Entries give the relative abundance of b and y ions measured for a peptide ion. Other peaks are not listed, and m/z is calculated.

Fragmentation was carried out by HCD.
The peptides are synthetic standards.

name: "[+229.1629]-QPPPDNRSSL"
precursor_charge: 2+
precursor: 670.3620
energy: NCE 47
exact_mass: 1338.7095
Mz: [132.102,219.134,358.229,394.698,443.225,455.282,462.267,576.310,691.337,764.414,788.390,885.442,982.495]
RelativeIntensity: [30,50,999,30,50,90,40,739,50,40,200,150,270]
label: ["y1","y2","b1","y7++","y8++","b2","y4","y5","y6","b5","y7","y8","y9"]

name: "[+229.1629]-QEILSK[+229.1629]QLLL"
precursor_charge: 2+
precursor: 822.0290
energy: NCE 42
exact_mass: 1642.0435
Mz: [245.186,358.229,486.329,487.271,579.368,600.355,643.398,699.940,713.440,756.482,800.472,843.586,930.619,1043.703,1156.787,1285.829]
RelativeIntensity: [20,509,20,999,330,549,639,210,350,70,190,60,120,60,30,30]
label: ["y2","b1","y4","b2","b6++","b3","b7++","b8++","b4","b9++","b5","y5","y6","y7","y8","y9"]

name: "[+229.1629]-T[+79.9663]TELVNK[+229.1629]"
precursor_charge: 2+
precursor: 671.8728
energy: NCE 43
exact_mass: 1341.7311
Mz: [376.276,411.184,490.319,589.387,641.274,702.471,754.359,831.514,932.561]
RelativeIntensity: [739,120,999,519,50,260,30,90,150]
label: ["y1","b1","y2","y3","b3","y4","b4","y5","y6"]

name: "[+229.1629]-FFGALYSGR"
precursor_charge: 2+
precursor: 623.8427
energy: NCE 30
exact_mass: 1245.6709
Mz: [377.239,652.366,723.378,765.450,870.447,928.513]
RelativeIntensity: [999,500,500,999,999,500]
label: ["b1","b4","y7","b5","y8","b6"]

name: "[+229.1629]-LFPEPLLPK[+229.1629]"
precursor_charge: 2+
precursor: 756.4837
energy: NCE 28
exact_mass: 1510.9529
Mz: [343.254,376.276,398.778,473.328,490.323,511.826,585.360,586.413,587.375,716.418,796.549,925.592,926.555,1022.645,1039.639,1169.713]
RelativeIntensity: [440,30,20,789,999,30,230,110,20,330,370,30,70,559,320,180]
label: ["b1","y1","y5++","y2","b2","y7++","y8++","y3","b3","b4","y5","y6","b6","y7","b7","y8"]

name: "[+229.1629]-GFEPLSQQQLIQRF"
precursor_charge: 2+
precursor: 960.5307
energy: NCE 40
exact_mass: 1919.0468
Mz: [166.086,322.187,450.246,563.303,660.355,676.414,773.440,804.473,860.472,932.531,988.530,1060.590,1116.589,1147.622,1244.647,1260.706,1357.731]
RelativeIntensity: [75,112,100,999,125,87,350,100,200,75,162,62,87,200,87,112,437]
label: ["y1","y2","y3","b3","b4","y5","b5","y6","b6","y7","b7","y8","b8","y9","b9","y10","b10"]

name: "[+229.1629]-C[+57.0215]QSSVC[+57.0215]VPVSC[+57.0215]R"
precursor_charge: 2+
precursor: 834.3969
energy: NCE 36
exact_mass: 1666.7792
Mz: [175.119,335.150,390.201,422.182,518.259,605.291,618.303,692.323,717.371,791.392,877.402,951.423,976.470,1050.491,1063.502,1147.544,1150.534,1246.612,1278.593,1493.675]
RelativeIntensity: [291,42,472,153,208,222,652,402,180,513,305,999,208,874,222,69,430,125,402,319]
label: ["y1","y2","b1","y3","b2","b3","y5","b4","y6","b5","y7","b6","y8","b7","y9","b8","y10","b9","y11","b11"]

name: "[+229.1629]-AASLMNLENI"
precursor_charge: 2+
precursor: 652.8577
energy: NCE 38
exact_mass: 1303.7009
Mz: [132.102,246.145,301.207,372.244,375.187,459.276,572.361,703.401,817.444,930.528,1059.571]
RelativeIntensity: [60,160,80,120,20,340,949,639,999,150,90]
label: ["y1","y2","b1","b2","y3","b3","b4","b5","b6","b7","b8"]

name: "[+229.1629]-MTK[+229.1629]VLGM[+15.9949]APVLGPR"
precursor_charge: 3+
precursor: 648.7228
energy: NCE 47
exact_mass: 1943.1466
Mz: [175.119,271.176,272.172,319.703,329.193,361.211,410.262,442.277,459.796,462.258,516.338,541.346,544.849,618.366,638.398,653.885,702.411,709.436,792.479,819.516,918.585,1031.669,1088.690]
RelativeIntensity: [530,49,308,25,432,715,826,296,728,333,370,86,999,197,419,49,37,456,123,62,62,25,62]
label: ["y1","y5++","y2","y6++","y3","b1","b3++","y4","b4++","b2","b5++","y5","b6++","b7++","y6","b8++","b9++","y7","y13++","b3","b4","b5","b6"]

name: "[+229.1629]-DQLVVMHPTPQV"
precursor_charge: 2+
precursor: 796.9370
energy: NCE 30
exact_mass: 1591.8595
Mz: [246.145,343.198,345.197,444.245,473.256,526.792,541.298,575.318,586.340,625.842,674.368,678.357,685.408,738.398,784.477,915.517,1052.576,1248.677,1250.677]
RelativeIntensity: [75,999,200,50,75,375,200,50,125,425,25,50,325,225,549,699,350,25,75]
label: ["y2","y3","b1","y4","b2","b7++","y5","b8++","b3","b9++","b10++","y6","b4","b11++","b5","b6","b7","y11","b9"]

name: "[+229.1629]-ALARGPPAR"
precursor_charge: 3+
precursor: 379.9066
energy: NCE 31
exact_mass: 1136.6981
Mz: [175.119,220.634,246.156,301.207,321.218,343.209,349.729,398.256,414.291,419.256,440.262,446.782,482.301,485.328,497.283]
RelativeIntensity: [999,110,60,180,350,380,529,210,400,80,270,170,380,280,589]
label: ["y1","y4++","y2","b1","b4++","y3","b5++","b6++","b2","y8++","y4","b7++","b8++","b3","y5"]

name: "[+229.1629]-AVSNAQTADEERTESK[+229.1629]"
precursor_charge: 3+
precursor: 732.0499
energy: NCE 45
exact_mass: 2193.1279
Mz: [301.207,376.276,400.276,425.253,463.308,487.308,489.775,554.296,592.350,601.351,672.388,693.398,800.446,897.937,901.494,978.542,1087.558,1107.584,1394.696]
RelativeIntensity: [999,210,440,130,370,310,120,190,220,599,370,310,200,70,80,50,100,70,40]
label: ["b1","y1","b2","y5++","y2","b3","y6++","y7++","y3","b4","b5","y4","b6","y14++","b7","y6","b9","y7","y10"]

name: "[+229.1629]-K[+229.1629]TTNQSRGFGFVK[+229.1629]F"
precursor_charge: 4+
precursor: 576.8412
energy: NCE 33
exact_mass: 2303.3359
Mz: [166.086,294.218,344.742,395.265,425.247,425.591,452.287,512.628,516.316,523.344,559.832,561.651,594.674,622.413,637.366,666.393,701.396,713.760,758.417,768.438,769.481,808.941,826.502,841.973,859.465,891.507,1030.592]
RelativeIntensity: [538,346,115,154,77,538,154,115,346,999,192,192,307,461,154,192,154,115,192,115,192,154,154,230,192,154,154]
label: ["y1","b1++","b2++","b3++","y9+++","b7+++","b4++","b10+++","b5++","y2","b6++","b11+++","b12+++","y3","y9++","b8++","y10++","b13+++","y11++","b10++","y4","y12++","y5","b11++","y13++","b12++","y7"]

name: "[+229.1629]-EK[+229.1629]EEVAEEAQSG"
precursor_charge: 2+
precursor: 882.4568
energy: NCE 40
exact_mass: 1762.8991
Mz: [163.071,291.130,359.213,572.834,637.356,701.877,716.471,737.396,801.425,845.513,974.556,1073.624,1144.661,1273.704,1402.747,1473.784]
RelativeIntensity: [65,33,109,717,999,684,76,130,33,130,326,163,141,130,76,22]
label: ["y2","y3","b1","b6++","b7++","b8++","b2","b9++","b10++","b3","b4","b5","b6","b7","b8","b9"]